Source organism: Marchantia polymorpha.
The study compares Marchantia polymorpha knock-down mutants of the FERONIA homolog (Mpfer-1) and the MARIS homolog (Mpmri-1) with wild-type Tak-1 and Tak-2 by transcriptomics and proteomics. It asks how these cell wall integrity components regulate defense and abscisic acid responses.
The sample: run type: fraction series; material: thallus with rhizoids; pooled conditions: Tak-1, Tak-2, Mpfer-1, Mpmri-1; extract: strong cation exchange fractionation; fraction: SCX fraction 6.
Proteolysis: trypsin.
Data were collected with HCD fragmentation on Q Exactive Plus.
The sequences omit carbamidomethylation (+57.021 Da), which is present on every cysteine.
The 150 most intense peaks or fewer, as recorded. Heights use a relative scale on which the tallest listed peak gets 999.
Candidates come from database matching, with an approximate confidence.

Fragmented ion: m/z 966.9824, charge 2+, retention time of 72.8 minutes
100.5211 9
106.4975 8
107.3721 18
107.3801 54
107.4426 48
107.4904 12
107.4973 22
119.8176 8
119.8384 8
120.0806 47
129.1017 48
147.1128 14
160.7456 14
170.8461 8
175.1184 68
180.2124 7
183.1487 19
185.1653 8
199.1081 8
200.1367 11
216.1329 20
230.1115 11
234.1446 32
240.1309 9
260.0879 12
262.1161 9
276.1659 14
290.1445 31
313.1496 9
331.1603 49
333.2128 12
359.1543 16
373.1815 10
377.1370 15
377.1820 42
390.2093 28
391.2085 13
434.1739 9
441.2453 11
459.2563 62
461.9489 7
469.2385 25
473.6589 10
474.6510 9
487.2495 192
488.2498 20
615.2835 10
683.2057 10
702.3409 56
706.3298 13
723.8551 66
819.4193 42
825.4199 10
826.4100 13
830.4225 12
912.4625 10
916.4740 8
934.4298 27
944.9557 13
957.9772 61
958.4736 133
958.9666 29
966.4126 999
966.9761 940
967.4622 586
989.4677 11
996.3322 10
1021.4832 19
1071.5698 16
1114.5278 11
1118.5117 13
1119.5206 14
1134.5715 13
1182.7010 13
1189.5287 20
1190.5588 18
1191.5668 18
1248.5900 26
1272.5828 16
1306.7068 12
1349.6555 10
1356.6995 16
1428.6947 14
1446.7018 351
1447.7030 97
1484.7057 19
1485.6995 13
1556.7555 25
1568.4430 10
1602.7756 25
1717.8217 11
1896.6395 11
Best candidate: KSDGVPTGGLSDLTLDSDR
Reliability: very high, 99%
Alternatives: -
Formula: C79H133N23O33
Share of listed intensity explained: 49%
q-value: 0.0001
Measured neutral mass: 1931.950 Da
Assignments:
175.1184	y1
199.1081	b2-17
216.1329	b2
260.0879	int(SDG)
290.1445	y2
313.1496	b3-18
331.1603	b3
359.1543	int(SDGV)
377.1820	y3
459.2563	a5
469.2385	b5-18
487.2495	b5
488.2498	b5 M+1
706.3298	y6
723.8551	y14^2
819.4193	y7
912.4625	b10
934.4298	y8
957.9772	prec-18^2
958.4736	prec-17^2
966.9761	prec^2
1021.4832	y9
1114.5278	b12
1134.5715	y10
1191.5668	y11
1248.5900	y12
1349.6555	y13
1428.6947	y14-18
1446.7018	y14
1447.7030	y14 M+1
1556.7555	b16
1602.7756	y16
1717.8217	y17